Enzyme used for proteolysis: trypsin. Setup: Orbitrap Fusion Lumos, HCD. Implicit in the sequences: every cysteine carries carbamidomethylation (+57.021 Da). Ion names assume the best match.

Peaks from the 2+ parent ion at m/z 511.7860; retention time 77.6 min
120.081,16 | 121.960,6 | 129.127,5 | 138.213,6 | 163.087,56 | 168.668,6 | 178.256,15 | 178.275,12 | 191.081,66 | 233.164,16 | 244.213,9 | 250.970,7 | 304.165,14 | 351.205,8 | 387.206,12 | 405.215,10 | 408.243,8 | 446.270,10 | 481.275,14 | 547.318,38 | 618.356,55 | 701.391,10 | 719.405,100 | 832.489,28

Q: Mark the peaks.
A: y4 at 446.27, y5 at 547.32, y6 at 618.36, y7 at 719.41, y8 at 832.49, b1 at 191.08, b2 at 304.17, b3 at 405.22, y7-H2O at 701.39, y7-H2O++ at 351.21, b3-H2O at 387.21, a1 at 163.09, imm(F) at 120.08

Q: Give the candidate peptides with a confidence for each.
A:
* [Carbamyl]-FLTATSLAR, highly likely

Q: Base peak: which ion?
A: The identity of the m/z 719.405 peak is y7: the last 7 residues (TATSLAR), charge 1+.

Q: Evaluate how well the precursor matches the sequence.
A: Since the calculated m/z is 511.7851, the error works out to +1.8 ppm.

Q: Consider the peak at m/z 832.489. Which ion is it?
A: The ion observed at m/z 832.489 is y8. It represents the last 8 residues (LTATSLAR), charge 1+.

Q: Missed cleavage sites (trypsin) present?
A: No missed sites.